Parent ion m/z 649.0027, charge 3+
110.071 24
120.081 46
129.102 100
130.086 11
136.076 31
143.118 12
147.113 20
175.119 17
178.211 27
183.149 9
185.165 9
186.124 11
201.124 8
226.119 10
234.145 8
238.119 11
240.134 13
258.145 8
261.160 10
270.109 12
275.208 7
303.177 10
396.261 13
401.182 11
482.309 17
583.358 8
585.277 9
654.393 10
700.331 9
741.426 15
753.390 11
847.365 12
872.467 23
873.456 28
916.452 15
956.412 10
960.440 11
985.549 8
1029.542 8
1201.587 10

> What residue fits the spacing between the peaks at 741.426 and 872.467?
They sit 131.041 apart, and that matches methionine (M) (residue mass 131.040).

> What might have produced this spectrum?
1) NKGEGVDM(+15.99)LLMSATPIPR [99%]

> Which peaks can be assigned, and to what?
y1: 175.119
y4: 482.309
y5: 583.358
y6: 654.393
y7: 741.426
y8: 872.467
y9: 985.549
b7: 700.331
b8: 847.365
b9: 960.440
b2-NH3: 226.119

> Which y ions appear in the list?
y1, y4, y5, y6, y7, y8 and y9.

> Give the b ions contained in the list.
b7, b8 and b9.

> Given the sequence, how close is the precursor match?
Error in ppm: +2.8 (calculated m/z 649.0009).

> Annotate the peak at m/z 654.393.
m/z 654.393 is due to y6, that is, the last 6 residues (ATPIPR), charge 1+.